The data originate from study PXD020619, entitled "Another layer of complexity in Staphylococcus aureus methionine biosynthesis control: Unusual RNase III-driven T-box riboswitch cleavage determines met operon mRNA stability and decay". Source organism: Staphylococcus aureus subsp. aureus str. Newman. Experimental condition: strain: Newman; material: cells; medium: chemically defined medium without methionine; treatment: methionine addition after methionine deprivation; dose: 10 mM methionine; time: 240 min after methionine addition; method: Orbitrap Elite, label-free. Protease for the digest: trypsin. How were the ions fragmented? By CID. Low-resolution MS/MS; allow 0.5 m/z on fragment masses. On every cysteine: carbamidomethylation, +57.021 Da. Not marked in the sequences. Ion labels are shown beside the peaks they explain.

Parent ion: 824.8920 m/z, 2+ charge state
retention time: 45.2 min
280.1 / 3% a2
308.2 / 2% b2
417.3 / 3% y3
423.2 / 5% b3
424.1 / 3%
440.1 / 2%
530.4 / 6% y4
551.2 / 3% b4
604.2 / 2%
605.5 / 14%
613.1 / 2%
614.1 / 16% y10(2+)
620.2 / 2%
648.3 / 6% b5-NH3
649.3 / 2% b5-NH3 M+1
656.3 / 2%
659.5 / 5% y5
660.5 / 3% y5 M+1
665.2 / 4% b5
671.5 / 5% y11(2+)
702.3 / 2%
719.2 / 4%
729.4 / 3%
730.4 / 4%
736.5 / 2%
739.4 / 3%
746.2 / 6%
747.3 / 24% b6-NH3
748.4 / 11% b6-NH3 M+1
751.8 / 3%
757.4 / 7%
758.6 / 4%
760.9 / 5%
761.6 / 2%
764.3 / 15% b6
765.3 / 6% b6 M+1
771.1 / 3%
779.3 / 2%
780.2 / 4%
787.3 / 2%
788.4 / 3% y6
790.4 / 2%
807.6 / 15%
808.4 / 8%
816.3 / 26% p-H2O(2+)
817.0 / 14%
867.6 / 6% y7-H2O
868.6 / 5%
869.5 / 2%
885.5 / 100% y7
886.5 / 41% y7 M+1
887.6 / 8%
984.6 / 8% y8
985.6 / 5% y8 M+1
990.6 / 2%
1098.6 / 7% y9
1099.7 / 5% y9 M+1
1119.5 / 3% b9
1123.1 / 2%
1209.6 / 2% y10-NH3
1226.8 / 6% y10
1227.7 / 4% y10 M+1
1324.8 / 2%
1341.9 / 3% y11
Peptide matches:
- CFDQNVPEEINRK: almost certain
Mods: only the fixed ones; Mass error: +1.2 ppm; Share of listed intensity explained: 70%; Bonds covered: 9 of 12; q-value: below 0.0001; Neutral mass: 1647.769 Da; Residues the ladder does not order: C1-F2, N11-K13